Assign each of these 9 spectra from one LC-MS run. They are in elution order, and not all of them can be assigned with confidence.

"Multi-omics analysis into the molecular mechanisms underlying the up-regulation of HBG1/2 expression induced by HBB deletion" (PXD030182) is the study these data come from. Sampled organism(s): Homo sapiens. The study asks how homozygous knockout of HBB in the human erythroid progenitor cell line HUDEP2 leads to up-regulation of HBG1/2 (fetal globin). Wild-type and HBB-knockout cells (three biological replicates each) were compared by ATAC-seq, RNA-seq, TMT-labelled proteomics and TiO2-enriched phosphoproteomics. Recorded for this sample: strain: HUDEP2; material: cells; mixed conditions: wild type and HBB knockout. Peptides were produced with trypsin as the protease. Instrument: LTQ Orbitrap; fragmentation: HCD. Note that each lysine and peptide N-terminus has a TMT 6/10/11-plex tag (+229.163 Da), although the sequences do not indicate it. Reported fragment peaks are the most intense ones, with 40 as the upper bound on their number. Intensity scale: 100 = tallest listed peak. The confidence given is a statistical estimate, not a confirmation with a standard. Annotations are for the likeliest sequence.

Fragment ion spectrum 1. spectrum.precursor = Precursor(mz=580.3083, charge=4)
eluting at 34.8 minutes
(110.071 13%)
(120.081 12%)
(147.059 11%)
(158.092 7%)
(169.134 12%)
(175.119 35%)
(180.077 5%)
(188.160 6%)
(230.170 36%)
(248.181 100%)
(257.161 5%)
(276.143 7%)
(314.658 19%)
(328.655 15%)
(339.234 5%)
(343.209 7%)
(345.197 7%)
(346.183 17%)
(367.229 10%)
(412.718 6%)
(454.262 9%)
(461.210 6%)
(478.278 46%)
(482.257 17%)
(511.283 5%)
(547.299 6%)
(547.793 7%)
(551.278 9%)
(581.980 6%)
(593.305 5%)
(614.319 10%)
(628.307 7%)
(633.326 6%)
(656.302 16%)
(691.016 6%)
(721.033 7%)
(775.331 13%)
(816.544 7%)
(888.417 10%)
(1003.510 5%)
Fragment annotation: no assignments
Peptide call: unidentified

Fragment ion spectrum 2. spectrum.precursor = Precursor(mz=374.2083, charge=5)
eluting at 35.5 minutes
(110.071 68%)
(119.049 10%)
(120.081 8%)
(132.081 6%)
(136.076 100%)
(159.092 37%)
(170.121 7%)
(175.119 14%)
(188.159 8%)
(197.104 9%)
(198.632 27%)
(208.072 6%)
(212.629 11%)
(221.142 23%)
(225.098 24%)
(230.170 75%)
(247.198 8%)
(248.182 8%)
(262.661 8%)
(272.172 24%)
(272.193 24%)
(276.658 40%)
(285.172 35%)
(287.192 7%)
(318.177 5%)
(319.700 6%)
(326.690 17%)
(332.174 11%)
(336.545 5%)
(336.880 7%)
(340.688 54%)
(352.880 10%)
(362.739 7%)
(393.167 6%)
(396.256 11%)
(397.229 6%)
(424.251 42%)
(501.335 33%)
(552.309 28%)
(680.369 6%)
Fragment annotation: no assignments
Peptide call: unknown

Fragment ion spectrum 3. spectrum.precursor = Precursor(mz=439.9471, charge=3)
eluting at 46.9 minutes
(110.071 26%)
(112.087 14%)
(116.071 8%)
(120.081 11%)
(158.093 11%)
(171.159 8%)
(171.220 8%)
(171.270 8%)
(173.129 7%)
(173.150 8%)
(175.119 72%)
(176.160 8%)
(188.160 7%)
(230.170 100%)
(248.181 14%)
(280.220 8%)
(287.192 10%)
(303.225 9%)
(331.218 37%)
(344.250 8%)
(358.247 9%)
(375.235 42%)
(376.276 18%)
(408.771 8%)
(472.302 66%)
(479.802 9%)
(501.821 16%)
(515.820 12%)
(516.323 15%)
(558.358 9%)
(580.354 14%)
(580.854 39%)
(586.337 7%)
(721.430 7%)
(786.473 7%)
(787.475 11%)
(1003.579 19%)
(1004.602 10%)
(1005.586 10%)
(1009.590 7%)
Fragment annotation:
175.119	y1
375.235	y3
358.247	b2^2
472.302	b4^2
515.820	b5^2
158.093	y1-NH3
112.087	imm(R-NH3)
230.170	whole tag
516.323	b5^2 M+1
Peptide call: KQLDSLR
Assignment confidence: toss-up, 55%
Other contenders: other (toss-up, 45%)

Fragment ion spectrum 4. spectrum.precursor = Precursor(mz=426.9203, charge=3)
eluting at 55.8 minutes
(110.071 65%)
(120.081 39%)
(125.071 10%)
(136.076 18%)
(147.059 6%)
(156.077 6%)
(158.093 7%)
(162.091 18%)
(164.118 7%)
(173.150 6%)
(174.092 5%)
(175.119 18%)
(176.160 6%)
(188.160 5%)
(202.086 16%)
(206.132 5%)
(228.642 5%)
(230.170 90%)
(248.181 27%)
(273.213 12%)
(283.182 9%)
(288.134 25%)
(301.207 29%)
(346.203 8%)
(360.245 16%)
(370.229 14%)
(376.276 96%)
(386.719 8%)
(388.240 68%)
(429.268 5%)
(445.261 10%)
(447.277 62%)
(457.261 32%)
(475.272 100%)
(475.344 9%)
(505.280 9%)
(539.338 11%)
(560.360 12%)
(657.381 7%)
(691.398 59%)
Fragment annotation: no assignments
Peptide call: no peptide assigned

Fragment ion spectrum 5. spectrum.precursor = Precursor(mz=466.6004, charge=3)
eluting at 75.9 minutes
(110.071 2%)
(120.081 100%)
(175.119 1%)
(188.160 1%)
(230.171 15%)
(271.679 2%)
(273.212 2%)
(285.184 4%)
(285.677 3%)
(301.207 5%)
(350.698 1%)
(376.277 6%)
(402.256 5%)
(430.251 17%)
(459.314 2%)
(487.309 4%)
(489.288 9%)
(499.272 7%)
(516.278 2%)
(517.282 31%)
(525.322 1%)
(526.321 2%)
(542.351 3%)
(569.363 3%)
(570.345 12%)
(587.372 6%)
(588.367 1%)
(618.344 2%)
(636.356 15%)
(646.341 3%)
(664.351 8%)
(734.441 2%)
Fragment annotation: no assignments
Peptide call: none found

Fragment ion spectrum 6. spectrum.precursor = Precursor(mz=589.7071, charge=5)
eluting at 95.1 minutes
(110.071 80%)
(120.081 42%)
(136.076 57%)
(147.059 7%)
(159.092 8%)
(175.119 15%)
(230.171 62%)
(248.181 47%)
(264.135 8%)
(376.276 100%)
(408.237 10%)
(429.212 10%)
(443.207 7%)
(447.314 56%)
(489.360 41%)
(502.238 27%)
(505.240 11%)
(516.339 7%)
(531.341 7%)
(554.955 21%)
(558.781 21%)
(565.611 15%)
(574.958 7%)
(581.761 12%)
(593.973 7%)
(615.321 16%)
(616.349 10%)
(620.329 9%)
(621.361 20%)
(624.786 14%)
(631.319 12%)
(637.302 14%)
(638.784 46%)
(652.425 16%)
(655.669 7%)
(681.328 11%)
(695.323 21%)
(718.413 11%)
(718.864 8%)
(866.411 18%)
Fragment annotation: no assignments
Peptide call: no peptide assigned

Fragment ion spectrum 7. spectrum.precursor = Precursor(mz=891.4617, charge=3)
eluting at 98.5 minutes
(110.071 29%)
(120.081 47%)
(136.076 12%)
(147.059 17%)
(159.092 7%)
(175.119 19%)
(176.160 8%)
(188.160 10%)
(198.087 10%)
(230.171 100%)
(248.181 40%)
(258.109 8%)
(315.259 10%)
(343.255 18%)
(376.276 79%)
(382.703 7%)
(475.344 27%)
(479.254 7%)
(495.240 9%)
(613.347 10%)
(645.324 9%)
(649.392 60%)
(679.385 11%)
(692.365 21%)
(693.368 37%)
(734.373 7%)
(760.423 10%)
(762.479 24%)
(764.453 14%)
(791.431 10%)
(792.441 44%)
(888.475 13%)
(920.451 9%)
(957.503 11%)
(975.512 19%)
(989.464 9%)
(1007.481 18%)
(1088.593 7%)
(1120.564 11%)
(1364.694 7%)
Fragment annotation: no assignments
Peptide call: unknown

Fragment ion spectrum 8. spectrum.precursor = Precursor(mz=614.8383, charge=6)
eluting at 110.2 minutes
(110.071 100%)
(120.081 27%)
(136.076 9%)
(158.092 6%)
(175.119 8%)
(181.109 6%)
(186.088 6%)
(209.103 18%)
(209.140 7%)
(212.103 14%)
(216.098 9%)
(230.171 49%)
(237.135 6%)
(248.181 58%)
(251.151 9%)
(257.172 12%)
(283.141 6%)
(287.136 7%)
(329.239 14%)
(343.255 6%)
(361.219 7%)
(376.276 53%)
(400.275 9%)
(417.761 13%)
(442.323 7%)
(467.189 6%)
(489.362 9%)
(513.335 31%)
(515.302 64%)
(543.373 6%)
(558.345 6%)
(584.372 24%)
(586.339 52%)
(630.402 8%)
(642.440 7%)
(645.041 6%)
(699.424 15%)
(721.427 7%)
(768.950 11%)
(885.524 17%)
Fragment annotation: no assignments
Peptide call: not identified

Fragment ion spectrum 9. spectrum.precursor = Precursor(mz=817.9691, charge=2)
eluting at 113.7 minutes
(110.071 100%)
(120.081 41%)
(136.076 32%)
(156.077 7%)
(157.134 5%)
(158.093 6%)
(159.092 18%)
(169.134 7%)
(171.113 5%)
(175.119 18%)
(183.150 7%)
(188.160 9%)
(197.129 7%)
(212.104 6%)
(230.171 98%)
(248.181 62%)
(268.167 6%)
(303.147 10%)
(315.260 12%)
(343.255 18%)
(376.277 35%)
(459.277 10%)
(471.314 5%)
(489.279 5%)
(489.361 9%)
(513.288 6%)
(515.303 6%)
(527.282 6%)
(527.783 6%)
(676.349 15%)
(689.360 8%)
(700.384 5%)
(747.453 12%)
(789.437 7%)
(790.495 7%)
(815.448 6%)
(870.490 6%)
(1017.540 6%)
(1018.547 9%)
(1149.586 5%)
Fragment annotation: no assignments
Peptide call: unknown